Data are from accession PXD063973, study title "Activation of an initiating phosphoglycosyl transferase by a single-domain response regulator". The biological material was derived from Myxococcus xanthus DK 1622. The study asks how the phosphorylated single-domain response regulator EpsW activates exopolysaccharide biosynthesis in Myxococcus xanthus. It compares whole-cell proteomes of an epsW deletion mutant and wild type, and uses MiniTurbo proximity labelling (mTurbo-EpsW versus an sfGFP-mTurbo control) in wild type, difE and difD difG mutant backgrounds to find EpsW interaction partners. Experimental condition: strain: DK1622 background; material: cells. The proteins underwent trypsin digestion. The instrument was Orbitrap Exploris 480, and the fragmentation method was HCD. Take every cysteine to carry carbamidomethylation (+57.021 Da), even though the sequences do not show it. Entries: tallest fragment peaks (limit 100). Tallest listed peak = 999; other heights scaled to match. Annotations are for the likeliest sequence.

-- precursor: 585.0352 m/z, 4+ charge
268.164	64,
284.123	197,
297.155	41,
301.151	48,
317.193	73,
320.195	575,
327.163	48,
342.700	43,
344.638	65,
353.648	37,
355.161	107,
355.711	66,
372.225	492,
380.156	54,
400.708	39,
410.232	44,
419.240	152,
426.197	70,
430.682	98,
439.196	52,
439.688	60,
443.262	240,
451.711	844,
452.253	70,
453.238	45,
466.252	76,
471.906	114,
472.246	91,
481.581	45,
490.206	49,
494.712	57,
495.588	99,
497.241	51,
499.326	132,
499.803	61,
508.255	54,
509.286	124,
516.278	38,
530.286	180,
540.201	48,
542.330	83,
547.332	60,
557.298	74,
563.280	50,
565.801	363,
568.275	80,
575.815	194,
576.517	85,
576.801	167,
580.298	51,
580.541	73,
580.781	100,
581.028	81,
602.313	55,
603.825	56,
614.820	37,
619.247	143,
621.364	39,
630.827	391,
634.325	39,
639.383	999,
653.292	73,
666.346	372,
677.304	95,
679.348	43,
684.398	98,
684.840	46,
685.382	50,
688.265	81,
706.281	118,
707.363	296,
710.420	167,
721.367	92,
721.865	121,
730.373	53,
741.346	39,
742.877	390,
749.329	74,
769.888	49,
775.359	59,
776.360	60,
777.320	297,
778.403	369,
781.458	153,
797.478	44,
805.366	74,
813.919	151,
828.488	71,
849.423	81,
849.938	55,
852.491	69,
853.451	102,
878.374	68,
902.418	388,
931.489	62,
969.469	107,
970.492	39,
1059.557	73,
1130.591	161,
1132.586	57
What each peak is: 419.240 is y3+, 547.332 is y4+, 684.398 is y5+, 342.700 is y5++, 797.478 is y6+, 509.286 is y8++, 1132.586 is y9+, 602.313 is y10++, 630.827 is y11++, 666.346 is y12++, 730.373 is y13++, 490.206 is b4+, 619.247 is b5+, 706.281 is b6+, 353.648 is b6++, 777.320 is b7+, 878.374 is b8+, 439.688 is b8++, 721.367 is y13-H2O++, 721.865 is y13-NH3++, 688.265 is b6-H2O+, 344.638 is b6-H2O++, 380.156 is b7-H2O++, 430.682 is b8-H2O++, 494.712 is b9-H2O++, 749.329 is a7+, 580.781 is p-NH3++++, 301.151 is int(ATQ), 581.028 is p-NH3++++ isotope
Best hit: RSDMESATQAGADGYIHKPFR [good, 90%]
Theoretical neutral mass: 2336.0968 Da | Explained intensity: 24% | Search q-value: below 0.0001 | From protein: Response regulator (MXAN_5656, Q1D0M9) | Species: Myxococcus xanthus | Precursor neutral mass: 2336.112 Da | Residues whose order the peaks leave open: R1-M4, G14-Y15, P19-R21